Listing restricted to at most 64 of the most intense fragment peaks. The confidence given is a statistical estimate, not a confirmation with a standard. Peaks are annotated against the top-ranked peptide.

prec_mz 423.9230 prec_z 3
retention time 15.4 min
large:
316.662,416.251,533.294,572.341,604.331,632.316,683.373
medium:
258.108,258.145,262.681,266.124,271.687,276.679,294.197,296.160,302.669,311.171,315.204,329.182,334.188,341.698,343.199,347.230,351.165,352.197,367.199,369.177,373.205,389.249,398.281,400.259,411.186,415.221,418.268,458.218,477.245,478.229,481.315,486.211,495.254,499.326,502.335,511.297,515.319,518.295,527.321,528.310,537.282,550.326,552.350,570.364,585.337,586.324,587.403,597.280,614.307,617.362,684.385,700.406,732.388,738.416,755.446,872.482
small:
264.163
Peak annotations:
  258.145 internal GVT
  276.679 b6-H2O^2
  315.204 y3
  329.182 internal GVTA
  341.698 y7-H2O^2
  398.281 b4
  400.259 internal KVTA
  416.251 y4
  481.315 b5-H2O
  499.326 b5
  515.319 y5
  550.326 y11^2
  552.350 b6-H2O
  570.364 b6
  572.341 y6
  683.373 y7-NH3
  700.406 y7
  738.416 b8-NH3
  755.446 b8
  872.482 y9
ID: GLKVTAQGVTAPK (very high)
Molecular formula: C56H100N16O17
Precursor mass error: +1.5 ppm
Backbone bonds with an ion: 8 of 12
From protein: DUF2169 domain-containing protein (MXAN_7132, Q1CWH8)
Position in protein: 342-354
Species: Myxococcus xanthus
Precursor neutral mass: 1268.747 Da
Residues whose order the peaks leave open: G1-L2, K3-V4, A11-K13

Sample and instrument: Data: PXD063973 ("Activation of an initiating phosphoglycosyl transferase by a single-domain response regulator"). The sample originates from Myxococcus xanthus DK 1622. Sample conditions: strain: DK1622 background; material: cells. The digest was prepared with trypsin. Instrument and fragmentation method: Orbitrap Exploris 480, HCD.